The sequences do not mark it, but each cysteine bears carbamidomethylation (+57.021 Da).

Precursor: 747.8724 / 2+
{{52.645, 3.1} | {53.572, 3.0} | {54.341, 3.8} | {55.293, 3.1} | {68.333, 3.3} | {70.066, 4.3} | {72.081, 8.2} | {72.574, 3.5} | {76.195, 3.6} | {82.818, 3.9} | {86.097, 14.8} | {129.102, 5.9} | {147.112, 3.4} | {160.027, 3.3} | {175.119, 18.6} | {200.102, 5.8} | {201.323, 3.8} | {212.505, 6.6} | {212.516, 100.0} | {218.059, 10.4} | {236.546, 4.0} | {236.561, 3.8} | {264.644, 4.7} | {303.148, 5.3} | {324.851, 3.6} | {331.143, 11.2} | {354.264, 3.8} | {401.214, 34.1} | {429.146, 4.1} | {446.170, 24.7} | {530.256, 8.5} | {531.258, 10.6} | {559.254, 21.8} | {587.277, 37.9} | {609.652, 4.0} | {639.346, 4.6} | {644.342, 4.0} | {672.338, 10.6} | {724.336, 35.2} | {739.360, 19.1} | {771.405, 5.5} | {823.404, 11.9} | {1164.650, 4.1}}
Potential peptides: {"CGLDLLVHGEPER": 0.99}
Modified residues: only the fixed ones
Formula: C63H103N19O21S
Calculated mass: 1493.7297 Da
Error: +0.4 ppm
Explained intensity: 62%
Bonds covered: 10 of 12
Protein: 5-methyltetrahydropteroyltriglutamate--homocysteine S-methyltransferase (CNAG_01890, J9VXF1)
Residues the ladder does not order: C1-G2, P11-E12
Peak identities:
175.12 y1
401.21 y3
530.26 y4
587.28 y5
724.34 y6
823.40 y7
639.35 y11²⁺
218.06 b2
331.14 b3
446.17 b4
559.25 b5
672.34 b6
771.41 b7
303.15 a3
531.26 a5
644.34 a6
739.36 precursor-NH3²⁺
70.07 imm(P)
72.08 imm(V)
86.10 imm(L/I)

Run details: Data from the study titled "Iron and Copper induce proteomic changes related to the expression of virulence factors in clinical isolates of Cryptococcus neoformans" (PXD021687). Derived from Cryptococcus neoformans VNI. Recorded for this sample: strain: clinical isolate 2807 (VNI); material: cytoplasmic protein extract of yeast cells; medium: minimal medium. The peptides result from digestion with trypsin. The mass spectrometer was Q Exactive HF.